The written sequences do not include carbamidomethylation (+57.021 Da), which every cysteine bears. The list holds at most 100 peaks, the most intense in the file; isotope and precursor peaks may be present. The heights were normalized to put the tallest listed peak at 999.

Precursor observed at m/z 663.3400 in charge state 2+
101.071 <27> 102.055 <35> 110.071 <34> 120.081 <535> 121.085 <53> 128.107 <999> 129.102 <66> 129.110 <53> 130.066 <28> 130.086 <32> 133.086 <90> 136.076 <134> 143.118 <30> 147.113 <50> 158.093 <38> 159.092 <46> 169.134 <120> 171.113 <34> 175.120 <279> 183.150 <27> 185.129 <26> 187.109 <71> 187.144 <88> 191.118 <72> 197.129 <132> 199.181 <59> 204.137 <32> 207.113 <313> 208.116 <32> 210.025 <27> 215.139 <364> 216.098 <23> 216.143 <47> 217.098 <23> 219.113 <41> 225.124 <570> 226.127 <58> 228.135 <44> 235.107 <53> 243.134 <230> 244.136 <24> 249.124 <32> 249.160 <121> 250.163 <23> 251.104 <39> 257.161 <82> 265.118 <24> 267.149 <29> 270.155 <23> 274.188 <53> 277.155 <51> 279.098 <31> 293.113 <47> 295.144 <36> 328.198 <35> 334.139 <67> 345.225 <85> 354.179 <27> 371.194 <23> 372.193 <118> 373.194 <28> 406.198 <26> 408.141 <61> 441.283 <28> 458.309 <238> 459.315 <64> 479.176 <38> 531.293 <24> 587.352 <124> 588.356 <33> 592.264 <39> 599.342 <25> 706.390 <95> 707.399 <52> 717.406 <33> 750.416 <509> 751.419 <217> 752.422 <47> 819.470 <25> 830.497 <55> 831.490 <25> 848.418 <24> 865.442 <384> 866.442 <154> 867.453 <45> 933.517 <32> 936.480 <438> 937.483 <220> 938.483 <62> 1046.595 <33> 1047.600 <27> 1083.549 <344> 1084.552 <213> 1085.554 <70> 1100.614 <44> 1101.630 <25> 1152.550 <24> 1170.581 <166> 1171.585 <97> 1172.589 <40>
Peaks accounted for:
* 175.12 = y1 +R
* 274.19 = y2 +V
* 345.23 = y3 +A
* 458.31 = y4 +L
* 587.35 = y5 +E
* 750.42 = y6 +Y
* 865.44 = y7 +D
* 936.48 = y8 +A
* 1083.55 = y9 +F
* 1170.58 = y10 +S
* 243.13 = b2 +(+42.01)-LS
* 158.09 = y1-NH3
* 257.16 = y2-NH3
* 328.20 = y3-NH3
* 441.28 = y4-NH3
* 848.42 = y7-NH3
* 225.12 = b2-H2O
* 372.19 = b3-H2O
* 128.11 = a1
* 215.14 = a2
* 143.12 = internal AV-CO
* 171.11 = internal AV
* 185.13 = internal LA
* 191.12 = internal FA-CO
* 207.11 = internal SF-CO
* 217.10 = internal SF-H2O
* 219.11 = internal FA
* 235.11 = internal SF
* 251.10 = internal DY-CO
* 265.12 = internal YE-CO
* 279.10 = internal DY
* 293.11 = internal YE
* 334.14 = internal FAD
* 406.20 = internal YEL
* 408.14 = internal DYE
* 479.18 = internal ADYE
* 102.06 = immonium E
* 120.08 = immonium F
* 136.08 = immonium Y
* 121.09 = immonium F isotope
* 129.11 = a1 isotope
* 208.12 = internal SF-CO isotope
* 216.14 = a2 isotope
* 226.13 = b2-H2O isotope
* 244.14 = b2 isotope
* 373.19 = b3-H2O isotope
* 459.32 = y4 isotope
* 588.36 = y5 isotope
* 751.42 = y6 isotope
* 752.42 = y6 2nd isotope
* 866.44 = y7 isotope
* 867.45 = y7 2nd isotope
* 937.48 = y8 isotope
* 938.48 = y8 2nd isotope
* 1084.55 = y9 isotope
* 1085.55 = y9 2nd isotope
* 1171.59 = y10 isotope
* 1172.59 = y10 2nd isotope
Sequence: (+42.01)-LSFADYELAVR, 0.99
Chemical formula: C61H92N14O19; Share of listed intensity explained: 81%; Backbone bonds with an ion: 10 of 10; Source protein: Calaxin (CLXN, Q9HAE3); Protein positions: 165-175; Taxon: Homo sapiens; Neutral mass: 1324.665 Da

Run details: The sample was prepared from Homo sapiens. The sample: material: ejaculated spermatozoa. Proteolysis: trypsin. The technique used to fragment the peptides was HCD.